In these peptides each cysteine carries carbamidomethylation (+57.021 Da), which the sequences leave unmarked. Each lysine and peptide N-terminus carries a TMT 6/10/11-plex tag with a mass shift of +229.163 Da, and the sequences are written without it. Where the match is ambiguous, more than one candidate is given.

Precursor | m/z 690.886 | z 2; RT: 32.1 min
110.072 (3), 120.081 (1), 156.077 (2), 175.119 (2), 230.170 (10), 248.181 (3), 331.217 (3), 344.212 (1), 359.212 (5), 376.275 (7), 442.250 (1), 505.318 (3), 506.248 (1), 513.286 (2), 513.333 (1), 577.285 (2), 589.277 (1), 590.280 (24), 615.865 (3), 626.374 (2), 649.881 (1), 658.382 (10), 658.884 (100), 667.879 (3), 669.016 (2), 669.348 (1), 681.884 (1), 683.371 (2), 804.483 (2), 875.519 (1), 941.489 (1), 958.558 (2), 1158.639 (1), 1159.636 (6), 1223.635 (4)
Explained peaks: whole tag 230.170 | a1 331.217 | b1 359.212 | y1 376.275 | b2-CH4SO 442.250 | y2 505.318 | b2 506.248 | b3-CH4SO 513.286 | b3 577.285 | b4-CH4SO 626.374 | prec-CH4SO++ 658.884 | prec-H2O++ 681.884 | y4 804.483 | y5 875.519 | b6-CH4SO 941.489 | y6-CH4SO 958.558
Matches:
* EM[Oxidation]AIWEK	probable, 90%
Modifications: oxidation on M2; Formula: C57[13C]8H103N11[15N]2O17S; Theoretical neutral mass: 1379.7525 Da; Matched intensity: 67%; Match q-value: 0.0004; Source protein: ABC transporter substrate-binding protein (DQK91_15525, A0A6P1ZGX9); Location: 157-163; Taxon: Oceanidesulfovibrio marinus; Measured neutral mass: 1379.757 Da; Order not shown by the fragments: I4-W5

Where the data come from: The sample was sourced from Oceanidesulfovibrio marinus. Recorded for this sample: run type: fraction series; strain: CS1; material: cells. Enzyme: trypsin. The instrument was Q Exactive Plus, and the fragmentation method was HCD.